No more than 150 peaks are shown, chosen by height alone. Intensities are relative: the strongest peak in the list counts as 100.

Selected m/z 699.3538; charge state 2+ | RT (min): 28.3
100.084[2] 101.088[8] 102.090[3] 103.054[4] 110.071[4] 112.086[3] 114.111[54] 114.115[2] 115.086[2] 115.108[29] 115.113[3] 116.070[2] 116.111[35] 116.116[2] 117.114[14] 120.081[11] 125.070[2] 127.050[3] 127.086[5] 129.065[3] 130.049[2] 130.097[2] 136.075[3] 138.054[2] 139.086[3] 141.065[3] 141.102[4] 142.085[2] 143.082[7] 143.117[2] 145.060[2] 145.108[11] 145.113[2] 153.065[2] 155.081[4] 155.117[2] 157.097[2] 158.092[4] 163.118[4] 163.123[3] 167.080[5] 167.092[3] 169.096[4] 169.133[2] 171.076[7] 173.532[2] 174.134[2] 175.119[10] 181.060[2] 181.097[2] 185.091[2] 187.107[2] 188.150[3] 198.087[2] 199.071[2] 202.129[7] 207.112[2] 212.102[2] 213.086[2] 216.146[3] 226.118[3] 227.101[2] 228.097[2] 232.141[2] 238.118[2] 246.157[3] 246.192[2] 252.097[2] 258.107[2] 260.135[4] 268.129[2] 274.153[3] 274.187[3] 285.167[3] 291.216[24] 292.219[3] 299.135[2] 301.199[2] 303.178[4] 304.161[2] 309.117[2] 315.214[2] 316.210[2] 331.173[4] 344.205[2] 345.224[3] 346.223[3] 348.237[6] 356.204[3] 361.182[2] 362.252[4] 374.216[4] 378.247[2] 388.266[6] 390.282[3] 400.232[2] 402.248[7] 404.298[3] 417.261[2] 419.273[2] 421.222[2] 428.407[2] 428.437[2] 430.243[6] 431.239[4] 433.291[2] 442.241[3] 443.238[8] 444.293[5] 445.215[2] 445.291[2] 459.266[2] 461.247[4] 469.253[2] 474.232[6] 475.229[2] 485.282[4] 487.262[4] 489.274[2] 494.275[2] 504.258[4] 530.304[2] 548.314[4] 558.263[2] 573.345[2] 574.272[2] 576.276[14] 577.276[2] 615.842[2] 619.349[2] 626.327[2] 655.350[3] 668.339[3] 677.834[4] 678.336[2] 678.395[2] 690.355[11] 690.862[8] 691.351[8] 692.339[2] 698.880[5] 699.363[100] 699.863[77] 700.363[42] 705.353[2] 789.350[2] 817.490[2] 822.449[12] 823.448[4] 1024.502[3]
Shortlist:
1. [+144.1021]-ASASDGSSFVVAR [confident]
Modifications: an iTRAQ 4-plex tag on the N-terminus | Theoretical neutral mass: 1396.7068 Da | Mass error: -9.9 ppm | Explained intensity: 60% | Backbone bonds with an ion: 10 of 12 | Protein match: Golgi-associated plant pathogenesis-related protein 1 (GLIPR2, Q9H4G4) | Residues: 120-132 | Species: Homo sapiens
Annotation: 175.119 is y1, 246.157 is y2, 345.224 is y3, 444.293 is y4, 678.395 is y6, 822.449 is y8, 1024.502 is y10, 216.146 is b1, 303.178 is b2, 374.216 is b3, 461.247 is b4, 576.276 is b5, 158.092 is y1-17, 285.167 is b2-18, 356.204 is b3-18, 443.238 is b4-18, 558.263 is b5-18, 789.350 is b8-18, 188.150 is a1, 346.223 is a3, 690.355 is prec-18(2+), 699.363 is prec(2+), 112.086 is imm. R-17, 120.081 is imm. F, 145.108 is tag ion, 114.111 is tag reporter, 114.115 is tag reporter, 115.108 is tag reporter, 115.113 is tag reporter, 116.111 is tag reporter, 116.116 is tag reporter, 117.114 is tag reporter, 577.276 is b5 iso1, 690.862 is prec-18(2+) iso1, 699.863 is prec(2+) iso1, 700.363 is prec(2+) iso2, 823.448 is y8 iso1

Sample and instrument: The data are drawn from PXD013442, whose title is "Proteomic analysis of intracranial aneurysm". The analysed material came from Homo sapiens. The sample: material: brain vessel tissue; groups in itraq mix: control and three intracranial aneurysm subgroups (pooled). The enzyme used for digestion was trypsin. Spectra were recorded on LTQ Orbitrap using HCD fragmentation.